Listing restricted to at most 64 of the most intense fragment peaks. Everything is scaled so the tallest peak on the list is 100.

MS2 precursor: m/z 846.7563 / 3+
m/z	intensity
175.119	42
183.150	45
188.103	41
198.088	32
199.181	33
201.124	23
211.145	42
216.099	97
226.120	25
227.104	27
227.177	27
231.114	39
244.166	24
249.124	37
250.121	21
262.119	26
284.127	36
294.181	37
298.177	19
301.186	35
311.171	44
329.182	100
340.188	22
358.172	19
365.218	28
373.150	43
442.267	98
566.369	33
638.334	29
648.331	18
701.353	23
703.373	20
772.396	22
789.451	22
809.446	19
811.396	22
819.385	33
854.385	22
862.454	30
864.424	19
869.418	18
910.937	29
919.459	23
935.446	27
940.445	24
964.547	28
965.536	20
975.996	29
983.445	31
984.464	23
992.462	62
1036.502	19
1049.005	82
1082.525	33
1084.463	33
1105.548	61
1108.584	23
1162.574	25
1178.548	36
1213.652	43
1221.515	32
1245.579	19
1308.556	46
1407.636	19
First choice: NTLIIYLDK(cam)VSHSEDDC(cam)LAFK
Confidence: 65%
Close rivals: NTLIIYLD(cam)KVSHSEDDC(cam)LAFK - 10%
The peaks do not settle the modification site.
Labelled peaks (first sequence):
a2	188.10
b2-H2O	198.09
int. LI-CO	199.18
b2	216.10
int. LI	227.18
y2	294.18
a3	301.19
b3-H2O	311.17
b3	329.18
y3	365.22
b4	442.27
y5	638.33
y14(2+)	854.39
y15(2+)	910.94
y16-H2O(2+)	983.45
y16(2+)	992.46
y17(2+)	1049.01
y9	1084.46
y18(2+)	1105.55
y10	1221.52
y11	1308.56
y12	1407.64

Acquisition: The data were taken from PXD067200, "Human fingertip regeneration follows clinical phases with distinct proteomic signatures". The material is from Homo sapiens. The sample: material: wound fluid; clinical group: fingertip amputation wound; treatment: silicone finger cap. Protein digestion was performed with trypsin. The mass spectrometer used for acquisition was Q Exactive HF.